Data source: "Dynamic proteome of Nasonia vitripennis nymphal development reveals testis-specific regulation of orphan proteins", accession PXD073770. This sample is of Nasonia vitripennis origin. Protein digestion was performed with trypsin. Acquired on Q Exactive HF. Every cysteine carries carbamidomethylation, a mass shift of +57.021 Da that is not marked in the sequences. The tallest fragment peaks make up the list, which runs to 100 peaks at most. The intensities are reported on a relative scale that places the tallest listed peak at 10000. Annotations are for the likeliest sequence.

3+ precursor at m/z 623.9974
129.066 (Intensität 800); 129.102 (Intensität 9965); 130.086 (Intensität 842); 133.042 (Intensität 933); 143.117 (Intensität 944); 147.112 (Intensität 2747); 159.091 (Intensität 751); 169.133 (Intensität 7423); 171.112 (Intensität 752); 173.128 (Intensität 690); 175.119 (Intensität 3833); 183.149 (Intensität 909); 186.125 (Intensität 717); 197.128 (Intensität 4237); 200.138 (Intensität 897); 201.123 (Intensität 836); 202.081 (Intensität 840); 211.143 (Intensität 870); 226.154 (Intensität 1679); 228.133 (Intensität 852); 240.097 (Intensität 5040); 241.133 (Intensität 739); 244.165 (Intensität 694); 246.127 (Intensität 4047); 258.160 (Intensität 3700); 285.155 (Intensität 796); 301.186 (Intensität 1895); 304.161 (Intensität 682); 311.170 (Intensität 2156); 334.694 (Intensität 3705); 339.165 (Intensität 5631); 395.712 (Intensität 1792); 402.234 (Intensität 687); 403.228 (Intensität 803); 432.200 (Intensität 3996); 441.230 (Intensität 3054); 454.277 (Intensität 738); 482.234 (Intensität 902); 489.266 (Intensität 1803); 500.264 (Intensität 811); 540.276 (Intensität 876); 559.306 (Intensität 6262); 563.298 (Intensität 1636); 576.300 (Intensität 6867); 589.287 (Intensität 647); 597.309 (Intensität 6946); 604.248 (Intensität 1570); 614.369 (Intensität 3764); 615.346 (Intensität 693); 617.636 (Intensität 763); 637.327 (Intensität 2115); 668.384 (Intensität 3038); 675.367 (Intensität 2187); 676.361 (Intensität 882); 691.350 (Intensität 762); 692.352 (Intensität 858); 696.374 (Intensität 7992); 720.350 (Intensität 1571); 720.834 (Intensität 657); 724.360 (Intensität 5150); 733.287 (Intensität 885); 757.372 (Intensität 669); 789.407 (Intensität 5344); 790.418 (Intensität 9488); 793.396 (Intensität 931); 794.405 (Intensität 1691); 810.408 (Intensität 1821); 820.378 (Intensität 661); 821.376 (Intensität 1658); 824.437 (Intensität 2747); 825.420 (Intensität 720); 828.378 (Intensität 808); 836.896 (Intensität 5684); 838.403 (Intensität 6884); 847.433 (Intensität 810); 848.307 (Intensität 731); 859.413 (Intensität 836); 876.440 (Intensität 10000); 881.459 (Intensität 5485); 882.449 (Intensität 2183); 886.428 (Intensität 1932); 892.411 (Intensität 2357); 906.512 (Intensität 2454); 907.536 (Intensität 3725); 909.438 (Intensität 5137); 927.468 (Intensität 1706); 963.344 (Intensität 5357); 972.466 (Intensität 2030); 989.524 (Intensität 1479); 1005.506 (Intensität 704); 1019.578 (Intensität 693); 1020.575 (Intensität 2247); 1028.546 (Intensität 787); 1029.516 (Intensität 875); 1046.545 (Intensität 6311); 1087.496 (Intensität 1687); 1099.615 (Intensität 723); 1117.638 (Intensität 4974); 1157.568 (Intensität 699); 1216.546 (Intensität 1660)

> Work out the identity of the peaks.
y1-H2O = 129.10 | y1-NH3 = 130.09 | y1 = 147.11 | y2-H2O = 226.15 | int(AGV) = 228.13 | y2 = 244.17 | int(GVQ) = 285.16 | y3 = 301.19 | y4 = 402.23 | b10 2+ = 441.23 | y5 = 489.27 | y6 = 576.30 | b7 = 597.31 | a8 = 668.38 | y7 = 675.37 | b8 = 696.37 | y8 = 789.41 | b9 = 824.44 | y9-NH3 = 859.41 | y9 = 876.44 | b10 = 881.46 | y10 = 989.52 | y11-NH3 = 1029.52 | y11 = 1046.55 | y12-NH3 = 1157.57

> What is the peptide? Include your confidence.
#1 SGRAPAGVQGLSNVSSTGPK (99%)
Probably co-isolated: WVDDEGDPCR (2+), giving y1 = 175.12 | y3 = 432.20 | y5 = 604.25 | y6 = 733.29 | y8 = 963.34